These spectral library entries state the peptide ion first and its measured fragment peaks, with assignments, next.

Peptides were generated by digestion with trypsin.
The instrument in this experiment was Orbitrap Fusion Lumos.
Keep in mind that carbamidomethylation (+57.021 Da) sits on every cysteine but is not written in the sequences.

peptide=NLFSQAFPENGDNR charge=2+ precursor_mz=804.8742
#1 [101.071, 531] [Imm-Q]
#2 [120.081, 3003] [Imm-F]
#3 [126.091, 2658]
#4 [129.102, 515]
#5 [147.113, 806]
#6 [175.119, 554] [y1]
#7 [185.165, 4160]
#8 [200.139, 4453] [a2]
#9 [213.159, 1012]
#10 [216.098, 499] [SQ internal]
#11 [228.134, 2345] [b2]
#12 [262.140, 1670]
#13 [270.181, 1123]
#14 [287.134, 679] [SQA internal]
#15 [289.161, 3127] [y2]
#16 [299.171, 1570]
#17 [341.217, 696]
#18 [375.200, 2373] [b3]
#19 [407.155, 623]
#20 [414.200, 586]
#21 [469.277, 512]
#22 [522.292, 1661]
#23 [575.252, 1266] [y5]
#24 [661.328, 647] [b6]
#25 [674.306, 495]
#26 [685.354, 1004]
#27 [784.322, 747] [y7-NH3]
#28 [801.347, 9999] [y7]
#29 [813.412, 867]
#30 [928.441, 2617]
#31 [948.416, 4519] [y8]
#32 [1019.450, 3908] [y9]
#33 [1098.544, 2839]
#34 [1130.483, 618] [y10-NH3]
#35 [1147.510, 1295] [y10]
#36 [1216.515, 532]
#37 [1234.543, 4021] [y11]
#38 [1268.650, 1991]
#39 [1381.613, 1595] [y12]
#40 [1396.707, 2741]
Posterior probability: 0.99

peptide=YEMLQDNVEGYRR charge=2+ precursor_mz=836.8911
#1 [112.087, 122] [Imm-R-NH3]
#2 [136.075, 524] [Imm-Y]
#3 [175.119, 710] [y1]
#4 [217.137, 218]
#5 [265.118, 710] [a2]
#6 [293.113, 1925] [b2]
#7 [395.203, 139]
#8 [424.153, 687] [b3]
#9 [534.279, 327] [y4-NH3]
#10 [537.235, 133] [b4]
#11 [551.304, 385] [y4]
#12 [621.376, 207]
#13 [663.319, 373] [y5-NH3]
#14 [680.343, 124] [y5]
#15 [719.353, 135]
#16 [737.358, 161]
#17 [780.315, 115] [b6]
#18 [827.886, 194] [precursor-H2O++]
#19 [828.379, 362] [precursor-NH3++]
#20 [876.431, 359] [y7-NH3]
#21 [893.457, 2082] [y7]
#22 [894.473, 125]
#23 [948.446, 146]
#24 [962.428, 116]
#25 [991.458, 497] [y8-NH3]
#26 [1008.486, 316] [y8]
#27 [1075.512, 165]
#28 [1093.525, 124]
#29 [1102.486, 200]
#30 [1119.516, 673] [y9-NH3]
#31 [1136.543, 313] [y9]
#32 [1232.605, 328] [y10-NH3]
#33 [1249.632, 271] [y10]
#34 [1363.623, 149]
#35 [1380.666, 1167] [y11]
#36 [1498.663, 149] [b12]
#37 [1509.718, 180] [y12]
#38 [1516.658, 168]
#39 [1637.736, 161]
#40 [1672.771, 9999] [precursor]
Posterior probability: 0.99

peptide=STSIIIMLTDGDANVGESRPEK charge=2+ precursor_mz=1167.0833
#1 [227.175, 1027] [II internal]
#2 [240.097, 2032]
#3 [258.108, 6015] [b3-H2O]
#4 [276.119, 1691] [b3]
#5 [296.196, 916] [SII-H2O internal]
#6 [314.207, 1434] [SII internal]
#7 [343.198, 1348]
#8 [353.182, 906]
#9 [361.207, 1726] [a4]
#10 [371.193, 9398] [b4-H2O]
#11 [389.202, 6074] [b4]
#12 [398.222, 1072]
#13 [466.265, 1767]
#14 [474.290, 1484] [a5]
#15 [484.276, 3786] [b5-H2O]
#16 [502.289, 4477] [b5]
#17 [597.373, 1039]
#18 [615.367, 904] [b6]
#19 [616.340, 3676] [y5]
#20 [802.403, 3430] [y7]
#21 [883.442, 1022]
#22 [884.438, 1809] [y8-NH3]
#23 [901.468, 1188] [y8]
#24 [954.472, 988]
#25 [955.481, 2685]
#26 [1011.496, 1394]
#27 [1015.516, 1537] [y9]
#28 [1051.536, 9999]
#29 [1086.552, 7133] [y10]
#30 [1130.514, 1183]
#31 [1201.569, 882] [y11]
#32 [1258.599, 9779] [y12]
#33 [1373.628, 3725] [y13]
#34 [1458.652, 1255]
#35 [1474.672, 8593] [y14]
#36 [1587.757, 5248] [y15]
#37 [1718.795, 6269] [y16]
#38 [1831.922, 851]
#39 [1832.896, 1328]
#40 [2333.120, 4377]
Posterior probability: 0.99

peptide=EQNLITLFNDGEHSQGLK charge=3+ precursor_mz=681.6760
#1 [120.081, 1462] [Imm-F]
#2 [129.066, 2022]
#3 [143.118, 9745]
#4 [187.144, 2989]
#5 [188.103, 1695]
#6 [200.139, 1462]
#7 [215.139, 1964]
#8 [216.098, 5620]
#9 [226.155, 9999]
#10 [240.097, 2939] [b2-H2O]
#11 [249.123, 1165]
#12 [258.109, 1540] [b2]
#13 [267.134, 1337]
#14 [274.158, 8411]
#15 [302.153, 5454]
#16 [310.212, 1296]
#17 [337.114, 1419]
#18 [347.138, 1196]
#19 [354.140, 7382] [b3-H2O]
#20 [363.166, 5161]
#21 [364.150, 2789]
#22 [372.150, 1189] [b3]
#23 [381.176, 1876]
#24 [416.196, 5743]
#25 [439.228, 1636]
#26 [467.223, 1666] [b4-H2O]
#27 [494.206, 1412]
#28 [517.243, 2455]
#29 [532.308, 1582] [y5]
#30 [664.313, 1606] [y12-NH3++]
#31 [665.296, 1362]
#32 [669.368, 1816] [y6]
#33 [855.431, 3132] [y8]
#34 [970.456, 1977] [y9]
#35 [1084.499, 4834] [y10]
#36 [1213.553, 1254] [y11-H2O]
#37 [1231.567, 8511] [y11]
#38 [1344.657, 1841] [y12]
#39 [1445.702, 4213] [y13]
#40 [1558.783, 1566] [y14]
Posterior probability: 0.99

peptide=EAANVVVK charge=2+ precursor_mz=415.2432
#1 [102.055, 1111] [a1]
#2 [110.071, 1354]
#3 [129.102, 3149] [y1-H2O]
#4 [130.086, 2776] [y1-NH3]
#5 [147.112, 4689] [y1]
#6 [155.081, 3418]
#7 [158.092, 1301]
#8 [173.092, 1518] [a2]
#9 [175.119, 5234]
#10 [186.087, 1896]
#11 [186.123, 2272]
#12 [195.076, 1692]
#13 [212.102, 3855]
#14 [213.086, 1944]
#15 [214.118, 1324]
#16 [229.129, 1284]
#17 [230.113, 1170]
#18 [240.097, 1882]
#19 [241.081, 3283]
#20 [246.155, 5834]
#21 [246.181, 2939] [y2]
#22 [285.155, 1864] [ANV internal]
#23 [342.211, 1394] [y7-NH3++]
#24 [345.249, 2308] [y3]
#25 [354.140, 1181]
#26 [355.123, 4118]
#27 [359.239, 9999]
#28 [368.154, 1039] [b4-H2O]
#29 [376.218, 1061]
#30 [409.171, 1319]
#31 [444.318, 1450] [y4]
#32 [453.208, 1174]
#33 [458.307, 3464]
#34 [467.222, 2164] [b5-H2O]
#35 [555.323, 1958]
#36 [558.359, 1963] [y5]
#37 [572.350, 8842]
#38 [629.397, 2081] [y6]
#39 [701.391, 2408]
#40 [811.439, 9325]
Posterior probability: 0.99